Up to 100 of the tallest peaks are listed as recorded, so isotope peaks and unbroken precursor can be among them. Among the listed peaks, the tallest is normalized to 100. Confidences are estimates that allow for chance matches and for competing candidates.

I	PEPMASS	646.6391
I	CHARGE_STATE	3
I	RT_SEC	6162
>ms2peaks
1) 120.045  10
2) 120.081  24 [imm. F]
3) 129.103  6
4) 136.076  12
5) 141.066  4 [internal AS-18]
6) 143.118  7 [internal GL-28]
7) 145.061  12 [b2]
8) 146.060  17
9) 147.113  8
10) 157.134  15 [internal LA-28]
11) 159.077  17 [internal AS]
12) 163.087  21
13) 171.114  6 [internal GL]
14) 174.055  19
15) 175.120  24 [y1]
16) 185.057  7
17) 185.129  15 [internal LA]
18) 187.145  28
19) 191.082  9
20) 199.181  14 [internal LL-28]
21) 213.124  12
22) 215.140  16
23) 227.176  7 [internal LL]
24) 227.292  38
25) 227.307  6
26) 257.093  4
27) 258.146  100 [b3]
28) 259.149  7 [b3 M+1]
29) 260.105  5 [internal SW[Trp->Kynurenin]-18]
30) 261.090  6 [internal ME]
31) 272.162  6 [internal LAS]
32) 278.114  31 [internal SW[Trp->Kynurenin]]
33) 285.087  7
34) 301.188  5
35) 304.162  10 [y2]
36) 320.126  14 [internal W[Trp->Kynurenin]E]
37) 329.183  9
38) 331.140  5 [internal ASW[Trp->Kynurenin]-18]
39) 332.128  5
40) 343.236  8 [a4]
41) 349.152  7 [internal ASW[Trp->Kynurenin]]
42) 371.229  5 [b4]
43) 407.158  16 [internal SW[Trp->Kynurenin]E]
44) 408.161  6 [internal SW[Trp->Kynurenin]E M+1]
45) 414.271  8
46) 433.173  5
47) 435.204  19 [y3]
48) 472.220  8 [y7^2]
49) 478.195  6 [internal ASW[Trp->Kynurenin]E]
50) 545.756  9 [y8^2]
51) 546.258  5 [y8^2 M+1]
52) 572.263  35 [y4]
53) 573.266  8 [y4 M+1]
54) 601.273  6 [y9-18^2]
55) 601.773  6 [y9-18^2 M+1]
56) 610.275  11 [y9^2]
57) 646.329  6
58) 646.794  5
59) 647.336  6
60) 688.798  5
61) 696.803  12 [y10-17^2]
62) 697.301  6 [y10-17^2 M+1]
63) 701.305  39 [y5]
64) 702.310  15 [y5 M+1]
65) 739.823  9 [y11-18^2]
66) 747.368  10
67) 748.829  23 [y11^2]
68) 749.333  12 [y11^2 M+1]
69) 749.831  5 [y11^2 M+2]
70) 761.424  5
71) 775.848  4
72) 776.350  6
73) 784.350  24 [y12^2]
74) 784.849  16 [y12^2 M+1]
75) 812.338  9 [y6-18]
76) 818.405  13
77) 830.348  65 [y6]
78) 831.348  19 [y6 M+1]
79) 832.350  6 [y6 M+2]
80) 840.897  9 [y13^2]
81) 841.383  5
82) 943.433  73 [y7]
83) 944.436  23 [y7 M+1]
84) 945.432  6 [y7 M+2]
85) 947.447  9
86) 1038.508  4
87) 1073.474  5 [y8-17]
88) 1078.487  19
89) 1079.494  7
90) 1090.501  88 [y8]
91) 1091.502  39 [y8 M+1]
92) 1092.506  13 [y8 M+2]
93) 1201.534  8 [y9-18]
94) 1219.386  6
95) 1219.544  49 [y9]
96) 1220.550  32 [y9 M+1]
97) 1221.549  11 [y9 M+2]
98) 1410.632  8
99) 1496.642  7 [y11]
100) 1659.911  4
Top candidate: SGLLASW[Trp->Kynurenin]EFLEEHMER
Confidence in the match: 90%
Mods: oxidation to kynurenine on W7
Molecular formula: C85H128N22O28S
Error: -1.8 ppm
Intensity explained: 75%
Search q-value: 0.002
Protein's organism: Arabidopsis thaliana
Order taken from the database: S1-G2, S6-W7

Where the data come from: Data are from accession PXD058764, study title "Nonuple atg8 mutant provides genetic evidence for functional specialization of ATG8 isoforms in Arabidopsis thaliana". The sample under study is from Arabidopsis thaliana. Protease for the digest: trypsin. Instrument used: Orbitrap Exploris 480. Fragmentation used: HCD.